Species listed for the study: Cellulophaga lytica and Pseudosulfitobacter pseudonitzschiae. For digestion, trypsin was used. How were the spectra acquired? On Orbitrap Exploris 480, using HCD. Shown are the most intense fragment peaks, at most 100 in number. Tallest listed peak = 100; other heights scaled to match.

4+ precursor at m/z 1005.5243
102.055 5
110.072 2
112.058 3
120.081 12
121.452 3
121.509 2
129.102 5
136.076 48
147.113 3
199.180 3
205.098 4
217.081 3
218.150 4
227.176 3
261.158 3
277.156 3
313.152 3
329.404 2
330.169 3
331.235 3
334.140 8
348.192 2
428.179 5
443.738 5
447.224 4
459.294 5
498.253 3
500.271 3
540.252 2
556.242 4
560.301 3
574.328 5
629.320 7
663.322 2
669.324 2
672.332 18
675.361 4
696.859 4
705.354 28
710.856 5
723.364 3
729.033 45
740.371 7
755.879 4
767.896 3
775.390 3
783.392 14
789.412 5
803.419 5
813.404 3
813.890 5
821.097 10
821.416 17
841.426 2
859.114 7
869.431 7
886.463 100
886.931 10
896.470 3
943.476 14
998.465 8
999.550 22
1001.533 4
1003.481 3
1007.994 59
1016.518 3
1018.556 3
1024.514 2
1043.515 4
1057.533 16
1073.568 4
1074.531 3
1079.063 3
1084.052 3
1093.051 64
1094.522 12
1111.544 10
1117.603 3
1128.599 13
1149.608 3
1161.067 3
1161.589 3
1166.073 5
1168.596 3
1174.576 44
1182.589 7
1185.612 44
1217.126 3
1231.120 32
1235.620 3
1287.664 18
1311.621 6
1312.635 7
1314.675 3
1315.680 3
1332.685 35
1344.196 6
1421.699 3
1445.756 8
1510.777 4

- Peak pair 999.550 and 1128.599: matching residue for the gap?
  Subtraction gives 129.049, which matches the residue mass of glutamate (E) (129.043).

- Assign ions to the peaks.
  886.46	y8
1093.05	b19^2+
1007.99	b17^2+
136.08	immonium Y
729.03	b19^3+
1174.58	b20^2+
1185.61	y11
1332.69	y12
1231.12	b21^2+
705.35	b18^3+
999.55	y9
1287.66	b22^2+
672.33	b17^3+
1057.53	b18^2+
783.39	b20^3+
943.48	b16^2+
1128.60	y10
1094.52	b9-17
120.08	immonium F
886.93	b15^2+
821.10	b21^3+
1111.54	b9
334.14	int. ADF
998.47	b8
1445.76	y13
869.43	b7
1182.59	b10
629.32	b16^3+
740.37	b6
1312.64	b11 isotope
1344.20	b23^2+
1311.62	b11
102.06	immonium E
1166.07	b20-17^2+
789.41	y7
443.74	y8^2+
459.29	y4
574.33	y5
428.18	int. PNTD
129.10	y1-18
447.22	int. ADFL
218.15	y2
205.10	int. FG
1510.78	b13
675.36	y6
556.24	int. PNTDQ
755.88	b13^2+
147.11	y1
227.18	int. LL
1168.60	y11-17
1315.68	y12-18 isotope
330.17	int. SIE
1421.70	b12-18
199.18	int. LL-28
313.15	int. PNT
500.27	y9^2+
813.40	b14^2+
1314.68	y12-18
1084.05	b19-18^2+
217.08	int. TD
277.16	int. YL
896.47	b23^3+
331.24	y3
540.25	b4
669.32	int. PNTDQL
348.19	int. AYL
841.43	a7

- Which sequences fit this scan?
  YRGYSIEELAEKADFLEVAYLLIFGELPNTDQLAK [confident]

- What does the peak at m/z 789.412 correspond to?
  It is y7 at m/z 789.412: the last 7 residues (NTDQLAK), charge 1+.